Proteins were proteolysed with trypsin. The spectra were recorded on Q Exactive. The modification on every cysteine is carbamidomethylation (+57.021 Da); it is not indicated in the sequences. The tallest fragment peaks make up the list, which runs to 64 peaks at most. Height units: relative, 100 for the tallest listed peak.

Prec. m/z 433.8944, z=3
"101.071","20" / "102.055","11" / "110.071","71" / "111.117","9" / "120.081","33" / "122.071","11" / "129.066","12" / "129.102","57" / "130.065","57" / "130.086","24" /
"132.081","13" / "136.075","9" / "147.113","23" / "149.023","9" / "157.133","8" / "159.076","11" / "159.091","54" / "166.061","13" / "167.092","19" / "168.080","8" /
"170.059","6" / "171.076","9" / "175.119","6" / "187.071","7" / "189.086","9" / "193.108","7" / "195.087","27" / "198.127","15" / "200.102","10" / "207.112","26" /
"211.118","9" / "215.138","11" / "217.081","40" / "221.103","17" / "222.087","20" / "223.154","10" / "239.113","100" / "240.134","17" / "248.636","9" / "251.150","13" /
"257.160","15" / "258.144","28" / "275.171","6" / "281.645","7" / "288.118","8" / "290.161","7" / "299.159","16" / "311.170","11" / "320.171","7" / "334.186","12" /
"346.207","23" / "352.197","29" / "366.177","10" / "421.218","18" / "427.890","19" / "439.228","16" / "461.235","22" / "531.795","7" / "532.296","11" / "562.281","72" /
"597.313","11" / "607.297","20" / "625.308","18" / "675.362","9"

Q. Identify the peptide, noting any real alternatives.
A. THLSWLTDAQK
Probability: 99%

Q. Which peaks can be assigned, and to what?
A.
m/z 239.113: b2
m/z 562.281: y5
m/z 110.071: imm. H
m/z 129.102: y1-H2O
m/z 159.091: imm. W
m/z 217.081: internal TD
m/z 352.197: b3
m/z 258.144: y2-NH3
m/z 130.086: y1-NH3
m/z 346.207: y3
m/z 147.113: y1
m/z 461.235: y4
m/z 101.071: imm. Q
m/z 607.297: b5-H2O
m/z 427.890: precursor-H2O^3
m/z 421.218: b4-H2O
m/z 625.308: b5
m/z 221.103: b2-H2O
m/z 439.228: b4
m/z 257.160: y2-H2O
m/z 251.150: internal HL
m/z 334.186: b3-H2O
m/z 159.076: internal DA-CO
m/z 215.138: internal LT
m/z 597.313: a5
m/z 200.102: internal AQ
m/z 223.154: internal HL-CO
m/z 211.118: a2
m/z 189.086: internal TD-CO
m/z 675.362: y6
m/z 288.118: internal TDA
m/z 281.645: y5^2
m/z 187.071: internal DA
m/z 275.171: y2

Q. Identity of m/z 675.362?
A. At m/z 675.362: y6, corresponding to the last 6 residues (LTDAQK), charge 1+.

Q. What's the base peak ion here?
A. m/z 239.113 is assigned as b2, that is, the first 2 residues (TH), charge 1+.